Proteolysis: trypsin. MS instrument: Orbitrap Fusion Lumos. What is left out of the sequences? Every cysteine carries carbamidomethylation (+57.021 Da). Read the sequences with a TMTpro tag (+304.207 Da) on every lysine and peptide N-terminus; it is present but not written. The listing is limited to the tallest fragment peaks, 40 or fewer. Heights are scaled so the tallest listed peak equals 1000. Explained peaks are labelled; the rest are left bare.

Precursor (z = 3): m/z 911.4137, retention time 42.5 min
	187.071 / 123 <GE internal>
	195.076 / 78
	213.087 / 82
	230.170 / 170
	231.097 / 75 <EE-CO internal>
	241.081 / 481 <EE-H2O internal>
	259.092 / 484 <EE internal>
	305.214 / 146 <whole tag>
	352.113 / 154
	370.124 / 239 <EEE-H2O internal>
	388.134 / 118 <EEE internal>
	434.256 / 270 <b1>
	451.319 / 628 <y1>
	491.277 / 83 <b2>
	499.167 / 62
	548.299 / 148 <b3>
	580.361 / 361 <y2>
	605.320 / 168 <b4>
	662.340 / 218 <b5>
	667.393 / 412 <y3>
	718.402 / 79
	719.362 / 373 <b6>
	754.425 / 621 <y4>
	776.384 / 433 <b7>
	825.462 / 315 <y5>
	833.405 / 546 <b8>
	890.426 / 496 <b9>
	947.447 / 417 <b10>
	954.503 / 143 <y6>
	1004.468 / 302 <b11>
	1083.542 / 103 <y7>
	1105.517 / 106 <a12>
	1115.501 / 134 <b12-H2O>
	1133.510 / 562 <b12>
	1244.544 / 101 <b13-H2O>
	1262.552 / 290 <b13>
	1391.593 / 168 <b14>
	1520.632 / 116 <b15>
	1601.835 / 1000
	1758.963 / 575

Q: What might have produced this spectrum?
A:
#1 EGGGGGGGGGGEEEEEEEASSEK | 0.99

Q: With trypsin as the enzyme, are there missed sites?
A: None present.

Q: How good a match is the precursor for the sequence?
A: With a calculated m/z of 911.4136, the error comes to +0.1 ppm.

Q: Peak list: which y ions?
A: y1, y2, y3, y4, y5, y6 and y7.

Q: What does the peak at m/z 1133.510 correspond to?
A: m/z 1133.510 is labelled b12, which refers to the first 12 residues (EGGGGGGGGGGE), charge 1+.